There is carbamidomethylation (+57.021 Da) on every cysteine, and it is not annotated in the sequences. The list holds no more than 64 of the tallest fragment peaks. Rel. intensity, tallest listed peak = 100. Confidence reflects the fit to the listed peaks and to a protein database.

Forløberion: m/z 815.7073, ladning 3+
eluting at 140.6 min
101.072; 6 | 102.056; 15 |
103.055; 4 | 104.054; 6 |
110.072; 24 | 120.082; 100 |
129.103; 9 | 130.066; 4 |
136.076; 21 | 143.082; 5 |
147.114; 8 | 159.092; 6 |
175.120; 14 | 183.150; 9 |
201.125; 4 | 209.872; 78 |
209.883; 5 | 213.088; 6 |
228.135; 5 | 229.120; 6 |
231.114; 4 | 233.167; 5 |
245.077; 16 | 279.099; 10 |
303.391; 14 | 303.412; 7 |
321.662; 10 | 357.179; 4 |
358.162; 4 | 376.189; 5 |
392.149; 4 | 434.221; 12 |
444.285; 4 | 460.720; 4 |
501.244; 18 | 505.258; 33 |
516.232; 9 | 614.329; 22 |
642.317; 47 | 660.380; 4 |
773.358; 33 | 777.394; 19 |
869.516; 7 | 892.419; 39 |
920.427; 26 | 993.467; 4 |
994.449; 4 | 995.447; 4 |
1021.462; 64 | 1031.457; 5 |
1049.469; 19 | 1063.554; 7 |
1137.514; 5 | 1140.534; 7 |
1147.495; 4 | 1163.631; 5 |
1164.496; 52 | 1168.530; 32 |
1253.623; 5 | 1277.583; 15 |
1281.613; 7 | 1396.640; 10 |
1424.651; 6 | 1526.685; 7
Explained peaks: imm(E) (102.056), imm(M) (104.054), imm(H) (110.072), imm(F) (120.082), imm(Y) (136.076), y1 (175.120), DL-CO internal (201.125), DL internal (229.120), DE internal (245.077), YD internal (279.099), y5^2 (321.662), IDE internal (358.162), FID internal (376.189), DEF internal (392.149), y3 (434.221), y7^2 (460.720), b5 (501.244), y4 (505.258), y8-H2O^2 (516.232), b6 (614.329), y5 (642.317), y6 (773.358), b7 (777.394), b8 (892.419), y7 (920.427), a9 (993.467), b9 (1021.462), y8-H2O (1031.457), y8 (1049.469), a10 (1140.534), y9 (1164.496), b10 (1168.530), a11 (1253.623), y10 (1277.583), b11 (1281.613), b12 (1396.640), y11 (1424.651)
What it could be: {"RATGDLYDEFIDEFMHACVR": 0.99}
PTMs: only the fixed ones
Chemical formula: C106H157N29O34S2
Precursor error: +4.6 ppm
Bond coverage: 14 of 19
Observed mass: 2444.100 Da
Order taken from the database: R1-D5, C18-V19

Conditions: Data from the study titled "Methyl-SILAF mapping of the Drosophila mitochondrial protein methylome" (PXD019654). The sample was obtained from Drosophila melanogaster. Protein digestion was performed with trypsin. The data were collected using HCD fragmentation.